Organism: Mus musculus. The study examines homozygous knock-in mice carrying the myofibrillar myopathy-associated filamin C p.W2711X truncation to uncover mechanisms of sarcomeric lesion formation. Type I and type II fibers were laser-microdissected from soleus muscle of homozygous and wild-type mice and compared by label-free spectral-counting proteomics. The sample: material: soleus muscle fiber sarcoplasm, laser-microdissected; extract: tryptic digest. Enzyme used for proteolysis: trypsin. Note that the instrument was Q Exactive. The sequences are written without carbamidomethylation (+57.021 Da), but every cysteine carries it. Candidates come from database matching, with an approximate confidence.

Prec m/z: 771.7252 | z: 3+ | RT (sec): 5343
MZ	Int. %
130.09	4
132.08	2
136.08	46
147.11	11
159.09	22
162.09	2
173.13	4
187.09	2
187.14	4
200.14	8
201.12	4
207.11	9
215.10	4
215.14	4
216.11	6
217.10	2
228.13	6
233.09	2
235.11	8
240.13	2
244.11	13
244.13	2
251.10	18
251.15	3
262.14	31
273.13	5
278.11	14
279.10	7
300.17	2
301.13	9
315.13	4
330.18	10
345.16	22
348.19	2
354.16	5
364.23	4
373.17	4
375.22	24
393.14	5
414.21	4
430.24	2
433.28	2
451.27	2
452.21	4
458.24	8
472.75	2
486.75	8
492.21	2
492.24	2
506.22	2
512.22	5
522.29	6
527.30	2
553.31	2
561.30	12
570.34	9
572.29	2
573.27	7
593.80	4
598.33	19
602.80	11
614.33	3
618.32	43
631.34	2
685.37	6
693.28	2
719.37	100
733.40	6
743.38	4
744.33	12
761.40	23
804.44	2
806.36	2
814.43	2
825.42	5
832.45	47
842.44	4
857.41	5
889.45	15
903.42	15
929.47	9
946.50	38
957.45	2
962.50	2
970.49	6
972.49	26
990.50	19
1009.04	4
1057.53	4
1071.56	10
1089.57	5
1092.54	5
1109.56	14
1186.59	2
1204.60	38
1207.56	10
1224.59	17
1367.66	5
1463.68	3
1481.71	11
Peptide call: FSLIHYAGTVDYNITGWLDK (prob. 99%)
PTMs: none
Mass error: +2.6 ppm
Share of listed intensity explained: 82%
Cleavages seen: 16 of 19
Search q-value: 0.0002
From protein: Myosin-2 (Myh2, G3UW82)
Measured neutral mass: 2312.154 Da
Ions assigned:
m/z 130.09: y1-NH3
m/z 136.08: imm. Y
m/z 147.11: y1
m/z 159.09: imm. W
m/z 173.13: internal SL-CO
m/z 187.14: internal IT-CO
m/z 200.14: internal NI-CO
m/z 201.12: internal SL
m/z 207.11: a2
m/z 215.10: internal VD
m/z 215.14: internal IT
m/z 216.11: internal GW-CO
m/z 217.10: b2-H2O
m/z 228.13: internal NI
m/z 235.11: b2
m/z 244.11: internal GW
m/z 244.13: y2-H2O
m/z 251.10: internal DY-CO
m/z 251.15: internal IH
m/z 262.14: y2
m/z 273.13: internal HY-CO
m/z 278.11: internal YN
m/z 279.10: internal DY
m/z 300.17: internal WL
m/z 301.13: internal HY
m/z 330.18: b3-H2O
m/z 345.16: internal TGW
m/z 348.19: b3
m/z 364.23: internal LIH
m/z 373.17: internal GTVD
m/z 375.22: y3
m/z 393.14: internal DYN
m/z 414.21: internal IHY
m/z 451.27: internal SLIH
m/z 458.24: internal ITGW
m/z 486.75: b9-H2O 2+
m/z 492.21: internal VDYN
m/z 492.24: internal YNIT
m/z 506.22: internal DYNI
m/z 527.30: internal LIHY
m/z 561.30: y4
m/z 570.34: a5
m/z 593.80: b11-H2O 2+
m/z 598.33: b5
m/z 602.80: b11 2+
m/z 618.32: y5
m/z 719.37: y6
m/z 733.40: a6
m/z 743.38: b6-H2O
m/z 761.40: b6
m/z 814.43: b7-H2O
m/z 889.45: b8
m/z 929.47: y8-NH3
m/z 946.50: y8
m/z 962.50: a9
m/z 972.49: b9-H2O
m/z 990.50: b9
m/z 1071.56: b10-H2O
m/z 1089.57: b10
m/z 1092.54: y9-NH3
m/z 1109.56: y9
m/z 1186.59: b11-H2O
m/z 1204.60: b11
m/z 1207.56: y10-NH3
m/z 1224.59: y10
m/z 1367.66: b12
m/z 1463.68: b13-H2O
m/z 1481.71: b13